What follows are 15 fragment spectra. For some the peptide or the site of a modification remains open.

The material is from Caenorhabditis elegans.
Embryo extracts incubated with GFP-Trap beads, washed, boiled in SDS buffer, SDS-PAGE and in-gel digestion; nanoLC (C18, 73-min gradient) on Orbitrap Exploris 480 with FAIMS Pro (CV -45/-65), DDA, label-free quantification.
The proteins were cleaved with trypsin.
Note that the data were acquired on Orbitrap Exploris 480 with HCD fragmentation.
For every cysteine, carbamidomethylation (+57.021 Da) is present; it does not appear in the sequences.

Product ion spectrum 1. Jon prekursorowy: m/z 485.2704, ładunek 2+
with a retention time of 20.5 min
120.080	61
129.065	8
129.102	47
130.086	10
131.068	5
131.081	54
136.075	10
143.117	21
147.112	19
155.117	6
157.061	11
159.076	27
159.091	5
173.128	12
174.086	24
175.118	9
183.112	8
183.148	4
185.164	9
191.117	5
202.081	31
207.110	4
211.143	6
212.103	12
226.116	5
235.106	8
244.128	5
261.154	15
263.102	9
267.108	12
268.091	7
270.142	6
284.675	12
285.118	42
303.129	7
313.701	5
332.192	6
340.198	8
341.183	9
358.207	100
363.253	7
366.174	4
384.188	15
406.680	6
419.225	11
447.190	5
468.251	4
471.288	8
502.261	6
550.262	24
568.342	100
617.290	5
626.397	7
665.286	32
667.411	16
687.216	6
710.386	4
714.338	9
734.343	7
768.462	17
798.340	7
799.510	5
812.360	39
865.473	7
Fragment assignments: 147.112 = y1; 261.154 = y2; 358.207 = y3; 471.288 = y4; 568.342 = y5; 284.675 = y5²⁺; 667.411 = y6; 768.462 = y7; 202.081 = b2; 303.129 = b3; 129.102 = y1-H2O; 130.086 = y1-NH3; 244.128 = y2-NH3; 340.198 = y3-H2O; 341.183 = y3-NH3; 285.118 = b3-H2O; 384.188 = b4-H2O; 174.086 = a2; 183.148 = internal-PL-CO; 211.143 = internal-PL; 212.103 = internal-PN
Putative peptide: NSTVPLPNK
Confidence in the match: 99%
Mods: none | Molecular formula: C42H72N12O14 | Matched intensity: 50% | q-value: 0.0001 | Observed mass: 968.526 Da

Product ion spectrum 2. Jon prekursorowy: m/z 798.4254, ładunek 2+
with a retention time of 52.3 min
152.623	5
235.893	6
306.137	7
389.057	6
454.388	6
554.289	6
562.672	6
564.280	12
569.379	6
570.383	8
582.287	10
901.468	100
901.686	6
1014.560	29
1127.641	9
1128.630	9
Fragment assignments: 901.468 = y8; 1014.560 = y9; 1127.641 = y10; 582.287 = b5; 564.280 = b5-H2O
Putative peptide: YGTFLIPTQIAESR
Confidence in the match: 60%
Observed mass: 1594.836 Da

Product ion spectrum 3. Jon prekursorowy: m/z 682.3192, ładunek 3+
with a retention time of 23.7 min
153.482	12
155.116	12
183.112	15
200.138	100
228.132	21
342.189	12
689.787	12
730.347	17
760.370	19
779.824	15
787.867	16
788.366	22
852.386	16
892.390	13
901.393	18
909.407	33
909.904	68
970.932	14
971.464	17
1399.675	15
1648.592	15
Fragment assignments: 760.370 = y6; 730.347 = y13²⁺; 787.867 = y14²⁺; 852.386 = y15²⁺; 909.407 = y16²⁺; 228.132 = b2; 200.138 = a2; 788.366 = y14²⁺ isotope; 909.904 = y16²⁺ isotope
Putative peptide: NLNEDGNEGVDKEEIVDR
Confidence in the match: 90%
Mods: none | Molecular formula: C82H133N25O36 | Matched intensity: 65% | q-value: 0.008 | Organism: Caenorhabditis elegans | Observed mass: 2043.936 Da

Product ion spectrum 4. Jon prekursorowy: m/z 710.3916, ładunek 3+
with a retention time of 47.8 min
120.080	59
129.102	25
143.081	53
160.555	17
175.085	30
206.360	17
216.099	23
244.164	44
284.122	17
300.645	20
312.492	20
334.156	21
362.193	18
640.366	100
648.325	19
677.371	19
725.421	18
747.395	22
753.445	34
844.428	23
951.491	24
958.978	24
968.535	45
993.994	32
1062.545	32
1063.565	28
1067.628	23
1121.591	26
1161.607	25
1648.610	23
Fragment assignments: 244.164 = y2; 640.366 = y6; 753.445 = y7; 968.535 = y9; 1067.628 = y10; 677.371 = y13²⁺; 951.491 = y19²⁺; 1062.545 = b11; 1161.607 = b12; 129.102 = y1-H2O; 1121.591 = y11-NH3; 216.099 = internal-QS; 284.122 = internal-PAD; 120.080 = imm(F)
Putative peptide: VKGVSGTFQSAVSQLPADLPK
Confidence in the match: 90%
Mods: none | Molecular formula: C95H157N25O30 | Matched intensity: 56% | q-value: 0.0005 | Organism: Caenorhabditis elegans | Observed mass: 2128.153 Da

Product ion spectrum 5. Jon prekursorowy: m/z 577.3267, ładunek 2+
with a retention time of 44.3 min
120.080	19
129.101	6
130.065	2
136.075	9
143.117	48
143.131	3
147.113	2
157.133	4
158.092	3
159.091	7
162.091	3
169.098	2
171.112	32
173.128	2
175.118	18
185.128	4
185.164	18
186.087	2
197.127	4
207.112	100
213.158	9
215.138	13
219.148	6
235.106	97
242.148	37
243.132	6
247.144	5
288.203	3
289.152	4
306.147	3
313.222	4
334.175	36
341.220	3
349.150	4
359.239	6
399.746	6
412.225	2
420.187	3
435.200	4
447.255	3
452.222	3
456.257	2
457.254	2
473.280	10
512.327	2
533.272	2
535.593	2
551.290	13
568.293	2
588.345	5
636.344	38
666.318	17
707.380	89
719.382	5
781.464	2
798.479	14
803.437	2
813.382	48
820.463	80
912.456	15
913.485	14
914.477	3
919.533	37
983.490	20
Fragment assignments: 175.118 = y1; 288.203 = y2; 359.239 = y3; 473.280 = y4; 636.344 = y5; 707.380 = y6; 820.463 = y7; 919.533 = y8; 235.106 = b2; 334.175 = b3; 447.255 = b4; 158.092 = y1-NH3; 456.257 = y4-NH3; 803.437 = y7-NH3; 207.112 = a2; 157.133 = internal-IA-CO; 185.128 = internal-IA; 185.164 = internal-VI-CO; 186.087 = internal-NA; 213.158 = internal-VI; 219.148 = internal-FV-CO; 247.144 = internal-FV; 349.150 = internal-AYN; 420.187 = internal-AYNA; 120.080 = imm(F); 136.075 = imm(Y)
Putative peptide: SFVIAYNAIR
Confidence in the match: 90%
Mods: none | Molecular formula: C54H84N14O14 | Matched intensity: 62% | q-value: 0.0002 | Organism: Caenorhabditis elegans | Observed mass: 1152.639 Da

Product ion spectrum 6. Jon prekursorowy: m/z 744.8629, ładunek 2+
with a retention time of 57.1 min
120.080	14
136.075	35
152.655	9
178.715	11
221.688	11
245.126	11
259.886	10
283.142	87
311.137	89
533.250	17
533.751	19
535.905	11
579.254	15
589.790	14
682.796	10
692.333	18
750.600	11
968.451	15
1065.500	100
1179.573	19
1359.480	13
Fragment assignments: 579.254 = y5; 692.333 = y6; 968.451 = y8; 1065.500 = y9; 533.250 = y9²⁺; 589.790 = y10²⁺; 311.137 = b2; 283.142 = a2; 245.126 = internal-PF; 120.080 = imm(F); 136.075 = imm(Y); 533.751 = y9²⁺ isotope
Putative peptide: YFLPFELACNSK
Confidence in the match: 90%
Mods: only the fixed ones | Molecular formula: C70H101N15O19S | Matched intensity: 80% | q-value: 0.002 | Organism: Caenorhabditis elegans | Observed mass: 1487.711 Da

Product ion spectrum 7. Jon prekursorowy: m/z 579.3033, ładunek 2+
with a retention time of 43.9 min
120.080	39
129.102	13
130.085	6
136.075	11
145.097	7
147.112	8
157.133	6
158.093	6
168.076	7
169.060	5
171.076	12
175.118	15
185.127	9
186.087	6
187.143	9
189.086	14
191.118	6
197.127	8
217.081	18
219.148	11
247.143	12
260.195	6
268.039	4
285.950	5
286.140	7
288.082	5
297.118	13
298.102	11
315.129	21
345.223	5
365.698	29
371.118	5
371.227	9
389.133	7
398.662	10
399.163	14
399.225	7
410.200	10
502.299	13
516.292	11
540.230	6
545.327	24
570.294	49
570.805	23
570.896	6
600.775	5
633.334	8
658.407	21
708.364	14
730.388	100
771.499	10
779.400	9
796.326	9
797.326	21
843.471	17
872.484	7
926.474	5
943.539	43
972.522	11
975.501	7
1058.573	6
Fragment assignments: 175.118 = y1; 502.299 = y4; 633.334 = y5; 730.388 = y6; 365.698 = y6²⁺; 843.471 = y7; 972.522 = y8; 186.087 = b2; 315.129 = b3; 168.076 = b2-H2O; 169.060 = b2-NH3; 297.118 = b3-H2O; 298.102 = b3-NH3; 410.200 = b4-H2O; 158.093 = a2; 570.294 = precursor-H2O²⁺
Putative peptide: QGELPMDVLR
Confidence in the match: 99%
Mods: none | Molecular formula: C49H84N14O16S | Matched intensity: 39% | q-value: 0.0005 | Organism: Caenorhabditis elegans | Observed mass: 1156.592 Da

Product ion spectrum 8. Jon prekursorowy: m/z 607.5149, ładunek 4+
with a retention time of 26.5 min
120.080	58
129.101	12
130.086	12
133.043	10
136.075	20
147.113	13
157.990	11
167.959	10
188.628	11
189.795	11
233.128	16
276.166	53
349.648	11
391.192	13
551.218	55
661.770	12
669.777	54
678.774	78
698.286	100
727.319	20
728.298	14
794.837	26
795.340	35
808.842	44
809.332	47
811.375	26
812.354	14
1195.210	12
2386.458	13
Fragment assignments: 276.166 = y2; 391.192 = y3; 551.218 = y4; 698.286 = y5; 349.648 = y5²⁺; 811.375 = y6; 678.774 = b12²⁺; 727.319 = b13²⁺; 808.842 = b14²⁺; 669.777 = b12-H2O²⁺; 120.080 = imm(F); 133.043 = imm(C(cam)); 136.075 = imm(Y)
Putative peptide: ATCSHQRPNCGSPYLFCDTR
Confidence in the match: 90%
Mods: only the fixed ones | Molecular formula: C99H151N33O33S3 | Matched intensity: 67% | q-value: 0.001 | Organism: Caenorhabditis elegans | Observed mass: 2426.030 Da

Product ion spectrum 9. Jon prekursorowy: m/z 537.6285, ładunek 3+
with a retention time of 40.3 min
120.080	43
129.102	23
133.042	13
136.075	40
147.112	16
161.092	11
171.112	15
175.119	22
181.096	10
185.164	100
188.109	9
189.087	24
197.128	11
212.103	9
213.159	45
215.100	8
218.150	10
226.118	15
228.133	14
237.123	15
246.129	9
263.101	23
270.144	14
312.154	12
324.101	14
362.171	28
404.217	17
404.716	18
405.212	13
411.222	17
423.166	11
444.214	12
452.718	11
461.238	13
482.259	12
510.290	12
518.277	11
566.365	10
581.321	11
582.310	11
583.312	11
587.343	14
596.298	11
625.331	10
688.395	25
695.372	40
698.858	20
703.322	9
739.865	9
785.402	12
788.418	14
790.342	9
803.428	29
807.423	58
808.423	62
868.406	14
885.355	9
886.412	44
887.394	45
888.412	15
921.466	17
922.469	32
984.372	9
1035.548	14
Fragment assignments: 147.112 = y1; 218.150 = y2; 587.343 = y6; 688.395 = y7; 803.428 = y8; 197.128 = b2; 312.154 = b3; 411.222 = b4; 510.290 = b5; 581.321 = b6; 695.372 = b7; 129.102 = y1-H2O; 785.402 = y8-H2O
Putative peptide: VPDVVANIDTAQVAAK
Confidence in the match: 99%
Mods: none | Molecular formula: C70H119N19O24 | Matched intensity: 18% | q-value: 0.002 | Observed mass: 1609.864 Da

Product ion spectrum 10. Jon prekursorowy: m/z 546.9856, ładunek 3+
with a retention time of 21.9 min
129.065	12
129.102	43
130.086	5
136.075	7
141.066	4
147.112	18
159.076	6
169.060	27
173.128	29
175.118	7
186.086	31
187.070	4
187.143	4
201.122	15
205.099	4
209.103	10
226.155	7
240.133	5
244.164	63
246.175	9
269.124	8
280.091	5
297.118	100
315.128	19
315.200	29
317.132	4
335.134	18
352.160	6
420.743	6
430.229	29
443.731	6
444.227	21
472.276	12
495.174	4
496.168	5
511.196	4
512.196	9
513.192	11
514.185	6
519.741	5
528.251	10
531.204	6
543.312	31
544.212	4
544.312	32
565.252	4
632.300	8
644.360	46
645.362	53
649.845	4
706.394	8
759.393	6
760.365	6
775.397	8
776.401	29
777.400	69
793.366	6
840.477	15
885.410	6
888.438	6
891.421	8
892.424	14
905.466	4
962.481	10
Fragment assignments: 147.112 = y1; 472.276 = y4; 840.477 = y8; 420.743 = y8²⁺; 649.845 = y12²⁺; 706.394 = y13²⁺; 543.312 = b5; 129.102 = y1-H2O; 130.086 = y1-NH3
Putative peptide: KVLSDQKPSAIPEVK
Confidence in the match: 90%
Mods: none | Molecular formula: C73H127N19O23 | Matched intensity: 14% | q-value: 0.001 | Organism: Caenorhabditis elegans | Observed mass: 1637.935 Da

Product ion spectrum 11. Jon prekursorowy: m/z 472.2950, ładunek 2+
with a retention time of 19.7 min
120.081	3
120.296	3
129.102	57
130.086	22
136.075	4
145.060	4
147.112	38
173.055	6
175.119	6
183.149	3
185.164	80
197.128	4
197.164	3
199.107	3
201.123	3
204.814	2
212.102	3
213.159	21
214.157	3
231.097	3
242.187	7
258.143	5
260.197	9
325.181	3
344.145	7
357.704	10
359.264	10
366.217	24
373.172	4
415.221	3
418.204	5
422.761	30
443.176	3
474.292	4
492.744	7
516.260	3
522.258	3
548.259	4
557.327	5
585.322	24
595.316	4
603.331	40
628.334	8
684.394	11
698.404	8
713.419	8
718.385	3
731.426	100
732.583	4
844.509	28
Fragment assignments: 147.112 = y1; 260.197 = y2; 359.264 = y3; 474.292 = y4; 603.331 = y5; 731.426 = y6; 366.217 = y6²⁺; 844.509 = y7; 422.761 = y7²⁺; 213.159 = b2; 585.322 = b5; 684.394 = b6; 129.102 = y1-H2O; 130.086 = y1-NH3; 242.187 = y2-H2O; 713.419 = y6-H2O; 357.704 = y6-NH3²⁺; 185.164 = a2; 557.327 = a5; 258.143 = internal-KE; 344.145 = internal-EDV; 373.172 = internal-KED
Putative peptide: VLKEDVLK
Confidence in the match: 99%
Mods: none | Molecular formula: C43H78N10O13 | Matched intensity: 83% | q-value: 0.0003 | Organism: Caenorhabditis elegans | Observed mass: 942.575 Da

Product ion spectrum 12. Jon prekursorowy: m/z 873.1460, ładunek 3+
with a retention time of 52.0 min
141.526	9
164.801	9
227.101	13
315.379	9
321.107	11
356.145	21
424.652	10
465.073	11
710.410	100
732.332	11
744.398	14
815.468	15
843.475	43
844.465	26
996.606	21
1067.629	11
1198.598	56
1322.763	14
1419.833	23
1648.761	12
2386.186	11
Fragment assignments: 996.606 = y9; 1067.629 = y10; 1322.763 = y13; 1419.833 = y14; 710.410 = y14²⁺; 744.398 = b7; 843.475 = b8; 1198.598 = b11; 815.468 = a8; 227.101 = internal-PE; 356.145 = internal-PEE
Putative peptide: RQTVASTVPEEPPASAPLAEIINVK
Confidence in the match: 90%
Mods: none | Molecular formula: C115H193N31O38 | Matched intensity: 74% | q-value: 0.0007 | Organism: Caenorhabditis elegans | Observed mass: 2616.416 Da

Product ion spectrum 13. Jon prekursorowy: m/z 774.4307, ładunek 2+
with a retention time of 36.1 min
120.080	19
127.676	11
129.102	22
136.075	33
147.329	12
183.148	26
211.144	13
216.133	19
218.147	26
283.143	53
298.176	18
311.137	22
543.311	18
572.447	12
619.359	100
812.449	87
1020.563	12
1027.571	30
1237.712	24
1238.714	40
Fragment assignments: 218.147 = y2; 543.311 = y5; 812.449 = y8; 1027.571 = y10; 1237.712 = y12; 619.359 = y12²⁺; 311.137 = b2; 129.102 = y1-H2O; 283.143 = a2; 183.148 = internal-PI-CO; 211.144 = internal-PI; 216.133 = internal-SK; 298.176 = internal-PIS; 120.080 = imm(F); 136.075 = imm(Y)
Putative peptide: FYPISKPTAPLDAK
Confidence in the match: 90%
Mods: none | Molecular formula: C74H114N16O20 | Matched intensity: 85% | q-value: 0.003 | Organism: Caenorhabditis elegans | Observed mass: 1546.847 Da

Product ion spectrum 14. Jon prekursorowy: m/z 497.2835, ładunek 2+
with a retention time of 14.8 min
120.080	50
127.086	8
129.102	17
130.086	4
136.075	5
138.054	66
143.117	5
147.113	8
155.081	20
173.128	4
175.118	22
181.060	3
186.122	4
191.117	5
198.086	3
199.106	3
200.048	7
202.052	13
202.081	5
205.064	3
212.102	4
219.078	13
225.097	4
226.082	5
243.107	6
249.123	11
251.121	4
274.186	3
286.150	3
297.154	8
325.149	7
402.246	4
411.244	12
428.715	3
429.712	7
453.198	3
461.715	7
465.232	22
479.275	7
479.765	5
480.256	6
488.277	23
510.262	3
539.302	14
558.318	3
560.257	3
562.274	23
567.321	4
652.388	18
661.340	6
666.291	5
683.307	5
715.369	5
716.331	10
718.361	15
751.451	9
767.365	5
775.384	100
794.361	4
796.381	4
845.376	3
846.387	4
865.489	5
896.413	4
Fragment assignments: 175.118 = y1; 274.186 = y2; 411.244 = y3; 539.302 = y4; 652.388 = y5; 751.451 = y6; 865.489 = y7; 243.107 = b2; 225.097 = b2-H2O; 226.082 = b2-NH3; 325.149 = b3-NH3; 488.277 = precursor-H2O²⁺
Putative peptide: QNVLQHVR
Confidence in the match: 99%
Mods: none | Molecular formula: C42H72N16O12 | Matched intensity: 19% | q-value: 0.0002 | Organism: Caenorhabditis elegans | Observed mass: 992.552 Da

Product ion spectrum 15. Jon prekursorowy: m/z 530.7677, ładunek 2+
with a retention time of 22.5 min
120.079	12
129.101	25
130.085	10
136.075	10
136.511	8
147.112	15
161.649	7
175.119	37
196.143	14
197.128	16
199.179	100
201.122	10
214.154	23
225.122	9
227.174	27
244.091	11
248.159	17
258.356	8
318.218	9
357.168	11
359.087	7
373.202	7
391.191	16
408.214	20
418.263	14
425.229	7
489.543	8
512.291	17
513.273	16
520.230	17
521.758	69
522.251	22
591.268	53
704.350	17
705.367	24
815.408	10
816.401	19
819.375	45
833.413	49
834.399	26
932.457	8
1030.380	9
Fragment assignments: 175.119 = y1; 391.191 = y3; 520.230 = y4; 591.268 = y5; 704.350 = y6; 819.375 = y7; 932.457 = y8; 225.122 = b2-NH3; 214.154 = a2; 521.758 = precursor-H2O²⁺; 522.251 = precursor-NH3²⁺
Putative peptide: QLDLAESER
Confidence in the match: 99%
Mods: none | Molecular formula: C43H73N13O18 | Matched intensity: 37% | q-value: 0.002 | Organism: Caenorhabditis elegans | Observed mass: 1059.521 Da